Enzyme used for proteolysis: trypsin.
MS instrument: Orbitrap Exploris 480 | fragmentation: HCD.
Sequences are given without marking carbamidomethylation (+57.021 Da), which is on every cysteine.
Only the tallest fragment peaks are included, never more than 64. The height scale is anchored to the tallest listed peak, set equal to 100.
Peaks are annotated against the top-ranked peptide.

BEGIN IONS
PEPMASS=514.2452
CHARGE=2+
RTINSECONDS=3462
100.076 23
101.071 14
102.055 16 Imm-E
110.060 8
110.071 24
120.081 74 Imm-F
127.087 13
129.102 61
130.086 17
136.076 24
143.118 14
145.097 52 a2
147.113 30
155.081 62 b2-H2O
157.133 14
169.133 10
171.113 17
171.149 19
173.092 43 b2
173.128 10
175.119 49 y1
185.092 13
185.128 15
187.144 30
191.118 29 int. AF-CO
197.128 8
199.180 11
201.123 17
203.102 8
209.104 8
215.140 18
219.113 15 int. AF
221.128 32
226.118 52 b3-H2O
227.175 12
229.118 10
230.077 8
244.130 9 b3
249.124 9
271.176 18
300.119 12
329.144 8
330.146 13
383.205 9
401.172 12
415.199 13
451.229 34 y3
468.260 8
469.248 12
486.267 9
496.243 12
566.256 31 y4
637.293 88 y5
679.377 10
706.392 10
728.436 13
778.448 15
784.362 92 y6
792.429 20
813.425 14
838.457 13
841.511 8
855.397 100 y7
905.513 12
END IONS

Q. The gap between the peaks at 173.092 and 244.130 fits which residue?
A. The interval measures 71.038 and matches alanine (A), residue mass 71.037.

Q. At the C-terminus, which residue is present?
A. Arginine [R].

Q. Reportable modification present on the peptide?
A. Negative.

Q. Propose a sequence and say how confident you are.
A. ATAFADFER
Est. probability: 99%
Alternatives: none